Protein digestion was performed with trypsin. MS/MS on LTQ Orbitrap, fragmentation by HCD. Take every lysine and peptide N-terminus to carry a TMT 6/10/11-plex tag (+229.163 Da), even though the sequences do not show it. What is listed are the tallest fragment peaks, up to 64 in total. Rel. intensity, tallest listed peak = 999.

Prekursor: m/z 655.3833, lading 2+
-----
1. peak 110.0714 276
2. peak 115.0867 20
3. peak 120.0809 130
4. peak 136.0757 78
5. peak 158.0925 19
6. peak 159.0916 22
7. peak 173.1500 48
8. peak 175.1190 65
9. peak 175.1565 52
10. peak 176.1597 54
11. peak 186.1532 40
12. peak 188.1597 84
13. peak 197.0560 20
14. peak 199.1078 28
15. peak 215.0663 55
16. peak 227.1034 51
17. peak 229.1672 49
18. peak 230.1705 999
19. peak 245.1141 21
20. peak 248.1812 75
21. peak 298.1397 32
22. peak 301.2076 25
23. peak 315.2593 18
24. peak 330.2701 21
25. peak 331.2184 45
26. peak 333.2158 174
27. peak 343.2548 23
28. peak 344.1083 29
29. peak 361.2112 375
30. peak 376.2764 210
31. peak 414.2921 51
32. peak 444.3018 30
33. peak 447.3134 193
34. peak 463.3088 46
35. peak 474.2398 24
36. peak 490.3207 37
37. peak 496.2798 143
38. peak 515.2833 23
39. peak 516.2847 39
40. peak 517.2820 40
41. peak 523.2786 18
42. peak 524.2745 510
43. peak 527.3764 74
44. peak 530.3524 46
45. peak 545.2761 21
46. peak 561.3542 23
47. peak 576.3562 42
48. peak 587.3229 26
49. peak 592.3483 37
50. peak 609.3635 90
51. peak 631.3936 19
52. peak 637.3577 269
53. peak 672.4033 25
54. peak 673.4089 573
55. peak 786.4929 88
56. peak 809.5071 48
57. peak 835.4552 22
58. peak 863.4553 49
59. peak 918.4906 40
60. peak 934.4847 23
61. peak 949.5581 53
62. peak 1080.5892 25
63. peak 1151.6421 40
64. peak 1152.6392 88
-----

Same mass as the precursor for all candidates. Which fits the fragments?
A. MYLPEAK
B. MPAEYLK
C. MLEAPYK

MYLPEAK, choice A. Tally of matched b and y ions: 11 for A, 4 for B and 4 for C.

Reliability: high
Fragment ions:
376.28 y1
447.31 y2
576.36 y3
673.41 y4
786.49 y5
949.56 y6
361.21 b1
524.27 b2
637.36 b3
863.46 b5
934.48 b6
333.22 a1
496.28 a2
609.36 a3
835.46 a5
199.11 internal-PE-CO
227.10 internal-PE
298.14 internal-PEA
136.08 immonium Y
230.17 whole tag